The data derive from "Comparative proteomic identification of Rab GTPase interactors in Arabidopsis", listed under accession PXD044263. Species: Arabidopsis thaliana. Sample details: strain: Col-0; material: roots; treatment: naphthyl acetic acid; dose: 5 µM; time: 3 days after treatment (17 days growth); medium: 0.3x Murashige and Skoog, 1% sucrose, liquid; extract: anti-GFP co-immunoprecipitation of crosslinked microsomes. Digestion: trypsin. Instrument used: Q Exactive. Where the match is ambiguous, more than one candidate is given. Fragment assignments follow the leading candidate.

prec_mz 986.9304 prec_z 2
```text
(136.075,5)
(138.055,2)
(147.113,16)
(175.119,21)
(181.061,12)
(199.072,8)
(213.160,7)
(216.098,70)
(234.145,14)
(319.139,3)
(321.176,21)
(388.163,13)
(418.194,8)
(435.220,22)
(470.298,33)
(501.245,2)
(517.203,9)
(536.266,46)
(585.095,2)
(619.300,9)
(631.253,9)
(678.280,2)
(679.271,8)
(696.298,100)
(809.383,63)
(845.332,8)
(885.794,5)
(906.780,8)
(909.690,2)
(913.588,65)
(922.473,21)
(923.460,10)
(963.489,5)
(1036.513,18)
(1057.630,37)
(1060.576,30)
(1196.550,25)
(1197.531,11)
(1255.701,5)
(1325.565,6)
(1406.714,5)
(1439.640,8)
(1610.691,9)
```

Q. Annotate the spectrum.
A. y1 at 147.11, y2 at 234.15, y3 at 321.18, y4 at 435.22, y5 at 536.27, y6 at 696.30, y7 at 809.38, y8 at 922.47, y9 at 1036.51, y10 at 1196.55, y12 at 1439.64, y14 at 1610.69, b2 at 216.10, y4-NH3 at 418.19, y6-H2O at 678.28, y6-NH3 at 679.27, b2-NH3 at 199.07, b5-NH3 at 517.20, b6-NH3 at 631.25, int(FGN) at 319.14, int(C[+57.0215]NL) at 388.16, int(C[+57.0215]NLL) at 501.25

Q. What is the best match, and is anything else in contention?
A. SQFGNNEC[+57.0215]NLLC[+57.0215]TNSSK, probability 99%